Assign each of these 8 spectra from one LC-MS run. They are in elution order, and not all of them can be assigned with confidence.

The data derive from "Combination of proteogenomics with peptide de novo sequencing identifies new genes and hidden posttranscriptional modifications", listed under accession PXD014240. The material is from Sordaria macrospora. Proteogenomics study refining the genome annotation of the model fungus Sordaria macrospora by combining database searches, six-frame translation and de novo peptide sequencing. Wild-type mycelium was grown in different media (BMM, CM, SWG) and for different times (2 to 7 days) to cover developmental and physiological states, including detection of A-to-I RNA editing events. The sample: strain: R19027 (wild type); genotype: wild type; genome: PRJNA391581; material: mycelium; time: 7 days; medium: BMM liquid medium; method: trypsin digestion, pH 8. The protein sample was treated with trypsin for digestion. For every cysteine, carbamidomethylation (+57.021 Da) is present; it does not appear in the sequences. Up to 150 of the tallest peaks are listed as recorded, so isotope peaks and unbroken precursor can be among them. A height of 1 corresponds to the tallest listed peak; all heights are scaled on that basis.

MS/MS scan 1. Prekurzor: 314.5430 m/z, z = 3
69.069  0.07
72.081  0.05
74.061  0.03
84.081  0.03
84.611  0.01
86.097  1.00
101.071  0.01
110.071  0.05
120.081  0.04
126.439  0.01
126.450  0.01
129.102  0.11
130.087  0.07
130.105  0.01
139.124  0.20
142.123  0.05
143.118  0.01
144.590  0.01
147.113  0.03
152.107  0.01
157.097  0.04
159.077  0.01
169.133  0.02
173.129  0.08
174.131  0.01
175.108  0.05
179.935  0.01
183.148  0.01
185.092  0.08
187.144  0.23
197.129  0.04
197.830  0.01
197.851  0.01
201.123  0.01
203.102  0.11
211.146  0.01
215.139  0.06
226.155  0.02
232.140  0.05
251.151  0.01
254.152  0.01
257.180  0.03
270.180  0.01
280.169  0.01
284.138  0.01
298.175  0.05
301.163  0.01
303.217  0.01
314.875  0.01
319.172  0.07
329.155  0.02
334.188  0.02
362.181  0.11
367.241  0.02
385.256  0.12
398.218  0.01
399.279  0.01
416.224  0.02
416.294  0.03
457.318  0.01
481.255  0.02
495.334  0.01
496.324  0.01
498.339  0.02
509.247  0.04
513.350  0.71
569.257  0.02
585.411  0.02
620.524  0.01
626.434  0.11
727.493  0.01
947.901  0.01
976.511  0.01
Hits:
- LTLTPLRK - 0.80
- LTTLPLRK - 0.20
The peaks leave doubt about the order of one residue pair.
Peak labels for the first candidate:
  74.061 y1(2+)
  84.081 imm K-NH3
  86.097 imm L/I
  129.102 y1-H2O
  130.087 y1-NH3
  130.105 y1-H2O 13C
  147.113 y1
  183.148 internal PL-CO
  187.144 a2
  197.129 b2-H2O
  211.146 internal PL
  215.139 b2
  257.180 y4(2+)
  303.217 y2
  399.279 y3-NH3
  416.294 y3
  496.324 y4-NH3
  513.350 y4
  727.493 y6

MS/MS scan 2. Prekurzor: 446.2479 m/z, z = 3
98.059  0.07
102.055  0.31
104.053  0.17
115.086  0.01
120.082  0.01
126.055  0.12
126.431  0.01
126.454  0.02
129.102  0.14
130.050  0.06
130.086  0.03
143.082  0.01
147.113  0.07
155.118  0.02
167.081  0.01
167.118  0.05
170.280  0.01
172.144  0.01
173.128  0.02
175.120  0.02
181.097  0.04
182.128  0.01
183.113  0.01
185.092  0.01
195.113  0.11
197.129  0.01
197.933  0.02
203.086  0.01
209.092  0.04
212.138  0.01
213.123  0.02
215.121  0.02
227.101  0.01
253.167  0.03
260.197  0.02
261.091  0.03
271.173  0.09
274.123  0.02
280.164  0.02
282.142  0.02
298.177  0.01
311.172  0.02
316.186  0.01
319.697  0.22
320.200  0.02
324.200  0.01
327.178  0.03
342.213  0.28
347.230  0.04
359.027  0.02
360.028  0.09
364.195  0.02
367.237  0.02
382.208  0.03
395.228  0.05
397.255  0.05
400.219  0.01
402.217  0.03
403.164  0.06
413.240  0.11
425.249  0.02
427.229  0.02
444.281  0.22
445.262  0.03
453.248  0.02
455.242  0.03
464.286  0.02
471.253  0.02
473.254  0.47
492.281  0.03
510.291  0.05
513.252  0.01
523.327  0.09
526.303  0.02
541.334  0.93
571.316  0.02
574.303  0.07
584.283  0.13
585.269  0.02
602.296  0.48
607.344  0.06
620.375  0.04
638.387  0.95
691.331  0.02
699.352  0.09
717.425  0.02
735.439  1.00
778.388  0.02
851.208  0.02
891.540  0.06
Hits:
- KAAAMEPPPPSLK - 0.99
Peak labels:
  102.055 imm E
  104.053 imm M
  115.086 internal AA-CO
  129.102 y1-H2O
  130.086 y1-NH3
  143.082 internal AA
  147.113 y1
  167.081 internal PS-H2O
  167.118 internal PP-CO
  172.144 a2
  182.128 b2-H2O
  183.113 b2-NH3
  185.092 internal PS
  195.113 internal PP
  203.086 internal AM
  209.092 internal EP-H2O
  227.101 internal EP
  253.167 b3-H2O
  260.197 y2
  261.091 internal ME
  271.173 b3
  274.123 internal AAM
  280.164 internal PSL-H2O
  282.142 internal PPS
  298.177 internal PSL
  319.697 y6(2+)
  320.200 y6(2+) 13C
  324.200 b4-H2O
  342.213 b4
  347.230 y3
  395.228 internal PPSL
  403.164 internal AAME
  444.281 y4
  445.262 a5
  455.242 b5-H2O
  473.254 b5
  492.281 internal PPPSL
  523.327 y5-H2O
  541.334 y5
  574.303 a6
  584.283 b6-H2O
  585.269 b6-NH3
  602.296 b6
  620.375 y6-H2O
  638.387 y6
  699.352 b7
  717.425 y7-H2O
  735.439 y7
  778.388 b8-H2O

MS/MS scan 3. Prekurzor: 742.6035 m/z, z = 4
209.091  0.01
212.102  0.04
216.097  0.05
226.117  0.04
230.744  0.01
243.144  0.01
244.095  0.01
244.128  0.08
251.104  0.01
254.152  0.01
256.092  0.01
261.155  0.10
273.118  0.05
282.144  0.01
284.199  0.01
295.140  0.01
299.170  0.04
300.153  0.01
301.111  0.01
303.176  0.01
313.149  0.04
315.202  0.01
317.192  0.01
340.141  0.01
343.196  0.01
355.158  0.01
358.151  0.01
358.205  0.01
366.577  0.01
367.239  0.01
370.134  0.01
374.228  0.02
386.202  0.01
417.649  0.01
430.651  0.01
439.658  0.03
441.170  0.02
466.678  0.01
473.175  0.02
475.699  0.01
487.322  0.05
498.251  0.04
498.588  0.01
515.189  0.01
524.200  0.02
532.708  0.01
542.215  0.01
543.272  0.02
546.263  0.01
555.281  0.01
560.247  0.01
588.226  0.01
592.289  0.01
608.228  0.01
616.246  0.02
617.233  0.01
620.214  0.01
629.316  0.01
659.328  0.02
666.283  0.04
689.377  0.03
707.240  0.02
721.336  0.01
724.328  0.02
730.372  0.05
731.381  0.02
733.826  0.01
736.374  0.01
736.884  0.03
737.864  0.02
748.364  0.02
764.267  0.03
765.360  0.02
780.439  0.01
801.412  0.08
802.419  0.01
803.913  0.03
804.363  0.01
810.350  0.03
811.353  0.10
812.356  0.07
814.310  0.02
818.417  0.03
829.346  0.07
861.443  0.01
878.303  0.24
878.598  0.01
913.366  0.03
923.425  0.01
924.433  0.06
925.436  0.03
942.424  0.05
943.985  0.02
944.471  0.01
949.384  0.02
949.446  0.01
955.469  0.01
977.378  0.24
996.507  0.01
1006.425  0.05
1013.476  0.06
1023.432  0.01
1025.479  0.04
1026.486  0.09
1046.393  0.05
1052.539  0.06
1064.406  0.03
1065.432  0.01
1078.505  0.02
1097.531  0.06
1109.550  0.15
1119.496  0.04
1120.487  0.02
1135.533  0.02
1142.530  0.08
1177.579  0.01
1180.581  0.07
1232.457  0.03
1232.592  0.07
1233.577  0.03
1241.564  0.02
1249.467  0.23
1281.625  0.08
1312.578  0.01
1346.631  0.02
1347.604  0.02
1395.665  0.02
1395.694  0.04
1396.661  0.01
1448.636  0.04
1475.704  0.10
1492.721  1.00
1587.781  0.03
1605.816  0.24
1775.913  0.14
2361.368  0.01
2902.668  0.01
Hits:
- GYHDM[Oxidation]SGNVSQGILPNTAGPHESDLLNK - 0.99
Peak labels:
  212.102 internal PN
  216.097 internal SQ
  226.117 internal AGP
  243.144 y2-H2O
  244.128 y2-NH3
  261.155 y2
  273.118 internal SQG
  295.140 internal PNT-H2O
  299.170 internal QGI
  313.149 internal PNT
  340.141 b3-H2O
  358.151 b3
  386.202 internal SQGI
  430.651 b8-H2O(2+)
  439.658 b8(2+)
  473.175 b4
  487.322 y4
  498.251 y14(3+)
  498.588 y14(3+) 13C
  524.200 b10-NH3(2+)
  532.708 b10(2+)
  555.281 y10(2+)
  588.226 b11-NH3(2+)
  616.246 b12-H2O(2+)
  620.214 b5
  689.377 y6
  707.240 b6
  737.864 y14-H2O(2+)
  764.267 b7
  801.412 y7-NH3
  802.419 y7-NH3 13C
  814.310 b8-CH4SO
  818.417 y7
  878.303 b8
  943.985 y18-NH3(2+)
  949.384 a9
  955.469 y8
  977.378 b9
  1046.393 b10-H2O
  1052.539 y9
  1064.406 b10
  1109.550 y10
  1180.581 y11
  1232.457 b12-NH3
  1249.467 b12
  1281.625 y12
  1395.694 y13
  1475.704 y14-NH3
  1492.721 y14
  1587.781 y15-H2O
  1605.816 y15
  1775.913 y17

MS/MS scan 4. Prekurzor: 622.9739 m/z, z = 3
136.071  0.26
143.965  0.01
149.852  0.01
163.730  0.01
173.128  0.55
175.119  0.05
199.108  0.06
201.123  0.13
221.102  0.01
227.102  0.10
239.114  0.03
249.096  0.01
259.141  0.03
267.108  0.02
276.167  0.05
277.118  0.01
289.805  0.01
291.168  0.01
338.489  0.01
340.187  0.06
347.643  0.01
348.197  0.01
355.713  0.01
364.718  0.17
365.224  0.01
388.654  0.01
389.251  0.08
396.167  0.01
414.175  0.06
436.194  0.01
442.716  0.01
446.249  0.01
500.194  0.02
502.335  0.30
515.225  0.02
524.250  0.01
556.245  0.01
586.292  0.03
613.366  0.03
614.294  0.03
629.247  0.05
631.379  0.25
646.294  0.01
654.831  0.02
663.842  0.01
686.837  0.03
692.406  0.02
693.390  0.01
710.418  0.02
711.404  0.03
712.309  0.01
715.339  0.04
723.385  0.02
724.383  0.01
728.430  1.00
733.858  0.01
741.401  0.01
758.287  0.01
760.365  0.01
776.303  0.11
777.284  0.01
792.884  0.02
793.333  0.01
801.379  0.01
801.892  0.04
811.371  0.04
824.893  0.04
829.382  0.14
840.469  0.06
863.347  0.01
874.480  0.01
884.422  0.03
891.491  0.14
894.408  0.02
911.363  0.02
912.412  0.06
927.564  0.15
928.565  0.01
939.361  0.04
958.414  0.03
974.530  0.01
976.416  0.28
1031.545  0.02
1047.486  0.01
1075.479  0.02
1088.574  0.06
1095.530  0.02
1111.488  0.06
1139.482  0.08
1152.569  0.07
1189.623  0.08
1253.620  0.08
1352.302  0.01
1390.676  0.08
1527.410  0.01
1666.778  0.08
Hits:
- SLFEHTGGM[Oxidation]YPELITR - 0.99
Peak labels:
  173.128 a2
  175.119 y1
  199.108 internal PE-CO
  201.123 b2
  221.102 internal HT-H2O
  227.102 internal PE
  239.114 internal HT
  249.096 internal EH-H2O
  259.141 y2-NH3
  267.108 internal EH
  276.167 y2
  277.118 internal FE
  340.187 internal PEL
  355.713 y6-H2O(2+)
  364.718 y6(2+)
  389.251 y3
  396.167 internal FEH-H2O
  414.175 internal FEH
  446.249 y7(2+)
  502.335 y4
  515.225 internal FEHT
  613.366 y5-H2O
  614.294 b5
  631.379 y5
  686.837 y12-H2O(2+)
  710.418 y6-H2O
  711.404 y6-NH3
  715.339 b6
  728.430 y6
  760.365 y13(2+)
  811.371 b8-H2O
  824.893 y14-H2O(2+)
  829.382 b8
  891.491 y7
  958.414 b9-H2O
  974.530 y8-CH4SO
  976.416 b9
  1031.545 y9-CH4SO
  1075.479 b10-CH4SO
  1088.574 y10-CH4SO
  1111.488 a10
  1139.482 b10
  1152.569 y10
  1189.623 y11-CH4SO
  1253.620 y11
  1390.676 y12
  1666.778 y14

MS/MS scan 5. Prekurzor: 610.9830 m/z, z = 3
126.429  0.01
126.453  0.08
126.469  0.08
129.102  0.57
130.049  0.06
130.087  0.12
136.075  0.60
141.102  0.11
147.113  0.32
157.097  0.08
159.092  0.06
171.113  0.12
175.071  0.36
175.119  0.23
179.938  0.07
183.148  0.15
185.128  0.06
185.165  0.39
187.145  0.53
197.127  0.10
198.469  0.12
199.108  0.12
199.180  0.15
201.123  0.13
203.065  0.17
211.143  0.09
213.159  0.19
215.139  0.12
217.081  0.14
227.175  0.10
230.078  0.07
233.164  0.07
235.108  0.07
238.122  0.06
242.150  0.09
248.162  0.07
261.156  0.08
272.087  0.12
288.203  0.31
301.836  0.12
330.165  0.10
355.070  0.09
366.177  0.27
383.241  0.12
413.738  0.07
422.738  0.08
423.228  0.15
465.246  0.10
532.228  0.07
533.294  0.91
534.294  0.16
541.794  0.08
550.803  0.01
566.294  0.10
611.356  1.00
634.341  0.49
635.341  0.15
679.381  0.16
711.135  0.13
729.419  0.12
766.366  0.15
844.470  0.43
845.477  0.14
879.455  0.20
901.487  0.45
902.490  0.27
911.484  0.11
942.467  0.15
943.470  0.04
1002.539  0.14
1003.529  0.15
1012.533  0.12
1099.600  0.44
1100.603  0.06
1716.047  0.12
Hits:
- DSSELLSPTGPLTPTSTK - 0.99
Peak labels:
  129.102 y1-H2O
  130.087 y1-NH3
  147.113 y1
  159.092 y3-H2O(2+)
  175.071 a2
  203.065 b2
  248.162 y2
  272.087 b3-H2O
  330.165 internal SEL
  413.738 y8-H2O(2+)
  422.738 y8(2+)
  532.228 b5
  533.294 y5
  534.294 y5 13C
  541.794 y11-NH3(2+)
  634.341 y6
  635.341 y6 13C
  729.419 y7-H2O
  844.470 y8
  845.477 y8 13C
  901.487 y9
  902.490 y9 13C
  1002.539 y10
  1099.600 y11
  1100.603 y11 13C

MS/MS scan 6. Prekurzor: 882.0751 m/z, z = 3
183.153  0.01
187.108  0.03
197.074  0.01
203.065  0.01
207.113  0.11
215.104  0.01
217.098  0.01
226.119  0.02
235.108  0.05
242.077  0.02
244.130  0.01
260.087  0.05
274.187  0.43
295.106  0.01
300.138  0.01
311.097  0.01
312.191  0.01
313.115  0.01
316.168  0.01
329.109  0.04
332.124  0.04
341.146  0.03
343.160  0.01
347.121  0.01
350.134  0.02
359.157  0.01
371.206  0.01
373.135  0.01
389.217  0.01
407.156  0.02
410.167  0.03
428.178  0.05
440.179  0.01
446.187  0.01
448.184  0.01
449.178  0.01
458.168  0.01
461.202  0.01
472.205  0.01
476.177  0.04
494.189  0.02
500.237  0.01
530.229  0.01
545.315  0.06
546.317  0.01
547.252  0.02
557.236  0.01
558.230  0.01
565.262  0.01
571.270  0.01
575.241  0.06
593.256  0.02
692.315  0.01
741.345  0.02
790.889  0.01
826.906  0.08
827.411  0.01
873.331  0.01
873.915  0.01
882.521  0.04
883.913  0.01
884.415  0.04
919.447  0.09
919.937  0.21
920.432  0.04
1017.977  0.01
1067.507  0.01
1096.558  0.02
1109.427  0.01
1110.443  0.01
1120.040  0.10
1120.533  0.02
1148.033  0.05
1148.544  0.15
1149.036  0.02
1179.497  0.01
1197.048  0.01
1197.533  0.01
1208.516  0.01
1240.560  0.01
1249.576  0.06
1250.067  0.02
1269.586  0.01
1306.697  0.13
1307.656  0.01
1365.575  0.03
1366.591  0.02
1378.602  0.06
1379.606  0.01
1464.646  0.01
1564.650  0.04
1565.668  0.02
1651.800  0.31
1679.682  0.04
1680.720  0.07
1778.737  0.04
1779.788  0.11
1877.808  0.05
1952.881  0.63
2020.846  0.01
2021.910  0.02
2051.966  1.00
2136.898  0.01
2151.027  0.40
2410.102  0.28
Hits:
- FSDGSVVDADAVVWCTGFADRDVR - 0.99
Peak labels:
  187.108 internal SV
  203.065 internal SD
  207.113 a2
  215.104 internal VD
  217.098 b2-H2O
  226.119 internal GSV-H2O
  235.108 b2
  242.077 internal SDG-H2O
  244.130 internal GSV
  260.087 internal SDG
  274.187 y2
  332.124 b3-H2O
  347.121 internal SDGS
  350.134 b3
  359.157 internal DGSV
  371.206 y3-H2O
  373.135 internal DADA
  389.217 y3
  407.156 b4
  446.187 internal VWC
  476.177 b5-H2O
  494.189 b5
  545.315 y4
  546.317 y4 13C
  565.262 a6
  575.241 b6-H2O
  593.256 b6
  692.315 b7
  741.345 y12(2+)
  790.889 y13(2+)
  883.913 y15(2+)
  919.447 y16(2+)
  1017.977 y18-NH3(2+)
  1067.507 y19-NH3(2+)
  1148.033 y21(2+)
  1197.048 y22-NH3(2+)
  1240.560 y23-NH3(2+)
  1365.575 y11-NH3
  1464.646 y12-NH3
  1651.800 y14
  1952.881 y17
  2051.966 y18
  2151.027 y19
  2410.102 y22

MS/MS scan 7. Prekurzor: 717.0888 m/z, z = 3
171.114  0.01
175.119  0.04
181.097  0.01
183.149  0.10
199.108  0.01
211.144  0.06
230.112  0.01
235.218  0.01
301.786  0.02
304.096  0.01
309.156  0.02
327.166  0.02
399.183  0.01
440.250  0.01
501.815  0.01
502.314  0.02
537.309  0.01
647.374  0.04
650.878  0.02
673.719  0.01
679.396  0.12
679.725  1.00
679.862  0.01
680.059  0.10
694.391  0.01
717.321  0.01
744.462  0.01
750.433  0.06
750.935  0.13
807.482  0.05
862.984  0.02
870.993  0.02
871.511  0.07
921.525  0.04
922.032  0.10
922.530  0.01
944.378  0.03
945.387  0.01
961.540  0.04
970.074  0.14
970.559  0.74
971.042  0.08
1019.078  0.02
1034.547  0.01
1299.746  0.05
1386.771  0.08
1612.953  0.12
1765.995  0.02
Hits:
- IPPTQILSPAEIQGFLLRR - 0.99
Peak labels:
  175.119 y1
  183.149 a2
  211.144 b2
  309.156 internal PTQ-H2O
  327.166 internal PTQ
  440.250 internal PTQI
  501.815 y8(2+)
  537.309 b5
  679.396 y18(3+)
  744.462 y6-NH3
  750.433 y13(2+)
  870.993 y15(2+)
  921.525 y16(2+)
  961.540 y17-NH3(2+)
  970.074 y17(2+)
  1299.746 y11
  1386.771 y12
  1612.953 y14

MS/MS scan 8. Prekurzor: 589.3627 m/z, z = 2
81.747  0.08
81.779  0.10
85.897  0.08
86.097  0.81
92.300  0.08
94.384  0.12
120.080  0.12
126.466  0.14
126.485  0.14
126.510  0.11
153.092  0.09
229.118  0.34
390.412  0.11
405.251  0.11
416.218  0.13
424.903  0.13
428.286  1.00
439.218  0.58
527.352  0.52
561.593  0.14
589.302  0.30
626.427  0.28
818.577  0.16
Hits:
- [Gln->pyro-Glu]-QVLDLVVPALK - 0.90
Peak labels:
  86.097 imm L/I
  229.118 internal LD
  428.286 y4
  439.218 b4
  527.352 y5
  626.427 y6